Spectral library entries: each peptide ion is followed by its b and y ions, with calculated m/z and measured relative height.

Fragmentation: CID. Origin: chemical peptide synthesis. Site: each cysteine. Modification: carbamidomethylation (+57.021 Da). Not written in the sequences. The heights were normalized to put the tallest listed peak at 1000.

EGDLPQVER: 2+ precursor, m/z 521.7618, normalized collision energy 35
175.12|30 "y1"
302.10|50 "b3"
304.16|140 "y2"
314.67|210 "y5²⁺"
371.22|30 "y6²⁺"
403.23|100 "y3"
415.18|60 "b4"
531.29|40 "y4"
628.34|1000 "y5"
739.36|10 "b7"
741.43|30 "y6"
856.45|10 "y7"

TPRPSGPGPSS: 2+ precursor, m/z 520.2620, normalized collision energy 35
199.11|20 "b2"
290.13|270 "y3"
347.16|40 "y4"
355.21|250 "b3"
375.70|20 "b8²⁺"
421.21|60 "y9²⁺"
424.22|350 "b9²⁺"
444.21|350 "y5"
452.26|20 "b4"
467.74|1000 "b10²⁺"
469.74|190 "y10²⁺"
501.23|200 "y6"
539.29|200 "b5"
596.32|330 "b6"
685.32|310 "y8"
693.37|50 "b7"
750.39|510 "b8"
841.42|60 "y9"

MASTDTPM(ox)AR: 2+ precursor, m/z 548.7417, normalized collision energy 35
175.12|176 "y1"
203.08|297 "b2"
246.16|27 "y2"
290.12|135 "b3"
391.16|68 "b4"
393.19|14 "y3"
404.19|27 "y7²⁺"
447.70|338 "y8²⁺"
483.22|68 "y9²⁺"
490.24|757 "y4"
506.19|365 "b5"
591.29|635 "y5"
607.24|270 "b6"
706.32|541 "y6"
807.37|365 "y7"
894.40|1000 "y8"
922.36|27 "b9"
965.44|122 "y9"

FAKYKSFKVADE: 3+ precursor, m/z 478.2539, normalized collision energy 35
148.06|118 "y1"
219.11|78 "b2"
263.09|98 "y2"
319.69|157 "b5²⁺"
347.21|59 "b3"
354.68|59 "y6²⁺"
363.20|98 "b6²⁺"
398.20|78 "y7²⁺"
433.19|98 "y4"
436.74|118 "b7²⁺"
462.25|824 "y8²⁺"
500.78|118 "b8²⁺"
510.27|157 "b4"
543.78|137 "y9²⁺"
550.32|196 "b9²⁺"
561.29|314 "y5"
585.84|274 "b10²⁺"
607.82|392 "y10²⁺"
638.37|314 "b5"
643.35|1000 "b11²⁺"
708.36|137 "y6"
795.39|118 "y7"

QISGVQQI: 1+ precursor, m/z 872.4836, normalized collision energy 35
260.16|40 "y2"
329.18|40 "b3"
388.22|350 "y3"
485.27|200 "b5"
487.29|30 "y4"
544.31|130 "y5"
613.33|480 "b6"
631.34|1000 "y6"
741.39|780 "b7"
744.43|40 "y7"

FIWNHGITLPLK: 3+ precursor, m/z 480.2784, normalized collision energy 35
261.16|90 "b2"
357.25|10 "y3"
434.73|20 "b7²⁺"
439.78|30 "y8²⁺"
496.80|20 "y9²⁺"
571.38|30 "y5"
589.84|1000 "y10²⁺"
646.86|30 "b11²⁺"

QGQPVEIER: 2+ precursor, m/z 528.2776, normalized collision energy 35
175.12|50 "y1"
186.09|50 "b2"
304.16|180 "y2"
314.15|240 "b3"
371.71|440 "y6²⁺"
411.20|20 "b4"
417.25|270 "y3"
435.74|110 "y7²⁺"
464.25|30 "y8²⁺"
510.27|260 "b5"
546.29|400 "y4"
639.31|10 "b6"
645.36|70 "y5"
742.41|1000 "y6"
752.39|30 "b7"
870.47|50 "y7"
881.44|20 "b8"
927.49|20 "y8"

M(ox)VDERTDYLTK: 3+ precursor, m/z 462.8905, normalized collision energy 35
247.11|115 "b2"
248.16|77 "y2"
361.24|77 "y3"
362.14|231 "b3"
448.75|77 "y7²⁺"
513.71|1000 "b8²⁺"
524.31|115 "y4"
570.78|885 "y9²⁺"
620.78|192 "b10²⁺"
639.33|77 "y5"

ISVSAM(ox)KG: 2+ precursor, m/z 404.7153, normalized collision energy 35
201.12|390 "b2"
204.13|30 "y2"
300.19|30 "b3"
304.66|160 "y6²⁺"
348.17|20 "y7²⁺"
351.17|50 "y3"
367.20|90 "b7²⁺"
387.22|190 "b4"
422.21|150 "y4"
458.26|10 "b5"
509.24|620 "y5"
605.30|20 "b6"
608.31|1000 "y6"
695.34|330 "y7"

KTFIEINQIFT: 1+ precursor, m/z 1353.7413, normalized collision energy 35
490.30|20 "b4"
619.34|50 "b5"
732.43|180 "b6"
846.47|90 "b7"
864.45|10 "y7"
974.53|230 "b8"
1087.61|1000 "b9"
1234.68|900 "b10"

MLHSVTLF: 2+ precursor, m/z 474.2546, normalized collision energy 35
166.09|630 "y1"
245.13|20 "b2"
279.17|210 "y2"
380.22|60 "y3"
382.19|190 "b3"
391.72|210 "b7²⁺"
408.73|90 "y7²⁺"
566.32|10 "y5"
568.29|110 "b5"
669.34|310 "b6"
703.38|30 "y6"
782.42|1000 "b7"
816.46|70 "y7"

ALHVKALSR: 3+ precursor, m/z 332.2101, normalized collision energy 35
185.13|90 "b2"
223.64|40 "y4²⁺"
262.15|110 "y2"
275.18|50 "b5²⁺"
287.69|40 "y5²⁺"
310.70|50 "b6²⁺"
322.19|70 "b3"
337.22|70 "y6²⁺"
367.24|30 "b7²⁺"
375.24|80 "y3"
405.75|1000 "y7²⁺"
421.26|40 "b4"
446.27|110 "y4"
462.29|80 "y8²⁺"
549.35|30 "b5"
574.37|50 "y5"